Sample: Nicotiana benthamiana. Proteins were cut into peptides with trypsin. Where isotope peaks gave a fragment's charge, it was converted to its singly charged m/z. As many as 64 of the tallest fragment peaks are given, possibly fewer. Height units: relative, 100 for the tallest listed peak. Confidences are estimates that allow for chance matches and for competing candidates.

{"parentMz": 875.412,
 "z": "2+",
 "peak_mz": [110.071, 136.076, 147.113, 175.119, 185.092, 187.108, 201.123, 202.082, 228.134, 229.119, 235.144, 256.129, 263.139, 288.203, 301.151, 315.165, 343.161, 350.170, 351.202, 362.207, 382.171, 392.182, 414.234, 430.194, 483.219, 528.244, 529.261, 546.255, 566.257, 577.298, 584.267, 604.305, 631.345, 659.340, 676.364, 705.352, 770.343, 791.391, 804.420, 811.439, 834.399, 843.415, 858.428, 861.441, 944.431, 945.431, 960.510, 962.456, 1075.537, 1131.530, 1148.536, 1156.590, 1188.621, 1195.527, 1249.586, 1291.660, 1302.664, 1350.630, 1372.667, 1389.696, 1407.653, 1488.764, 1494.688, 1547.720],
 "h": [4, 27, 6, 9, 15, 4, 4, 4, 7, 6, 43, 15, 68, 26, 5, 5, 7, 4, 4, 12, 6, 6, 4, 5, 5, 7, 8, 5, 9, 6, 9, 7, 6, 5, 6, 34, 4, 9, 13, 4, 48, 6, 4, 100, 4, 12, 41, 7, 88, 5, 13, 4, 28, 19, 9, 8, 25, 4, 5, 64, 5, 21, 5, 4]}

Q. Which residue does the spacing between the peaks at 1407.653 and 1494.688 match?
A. The two peaks differ by 87.035; this matches serine (S), residue mass 87.032.

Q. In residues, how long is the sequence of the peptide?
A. Residue count: 16.

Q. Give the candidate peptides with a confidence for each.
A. {"(ac)-AAASGTTWQPQEEGFK": 0.90}

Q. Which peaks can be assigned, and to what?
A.
y1	147.113
b2	185.092
a3	228.134
b3	256.129
a4	315.165
b4	343.161
y3	351.202
b5-H2O	382.171
b6-H2O	483.219
y9-NH3++	566.257
b7-H2O	584.267
b8-H2O	770.343
y7	834.399
y8-NH3	945.431
y8	962.456
y9	1148.536
y10	1249.586
y11	1350.630
y12	1407.653
y13	1494.688
y14-H2O	1547.720

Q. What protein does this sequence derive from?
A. Transportin-1 isoform X1 (LOC107781589, A0AC58TAI9, Nicotiana tabacum), residues 2 to 17.

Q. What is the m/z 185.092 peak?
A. m/z 185.092 is due to b2, that is, the first 2 residues (AA), charge 1+.